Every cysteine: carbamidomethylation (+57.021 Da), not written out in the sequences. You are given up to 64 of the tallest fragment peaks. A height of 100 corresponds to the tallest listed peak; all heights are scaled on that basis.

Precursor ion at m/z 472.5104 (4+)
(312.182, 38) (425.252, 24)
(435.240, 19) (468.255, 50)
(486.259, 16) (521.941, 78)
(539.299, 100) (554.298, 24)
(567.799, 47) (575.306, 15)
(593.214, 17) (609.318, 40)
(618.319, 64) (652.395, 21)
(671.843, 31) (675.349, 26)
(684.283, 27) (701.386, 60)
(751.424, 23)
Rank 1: KEEVVTREYTINLHR [90%]
Mods: none | Molecular formula: C82H135N25O26 | Calculated mass: 1886.0010 Da | Share of listed intensity explained: 61% | Bond coverage: 5 of 14 | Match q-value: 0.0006 | Stretches of unproven order: K1-V4, V5-Y9, N12-L13, H14-R15
Annotated peaks: 312.182 -> y(2), 539.299 -> y(4), 652.395 -> y(5), 701.386 -> y(11)++, 486.259 -> b(4), 567.799 -> b(9)++, 618.319 -> b(10)++, 609.318 -> b(10)-H2O++, 468.255 -> precursor-NH3++++

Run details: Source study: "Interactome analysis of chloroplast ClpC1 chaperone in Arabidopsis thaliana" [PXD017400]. The analysed material came from Arabidopsis thaliana. Experimental condition: material: rosette leaf, StrepTactin affinity eluate. Proteins were digested with trypsin. Measurements were performed with Q Exactive as the instrument.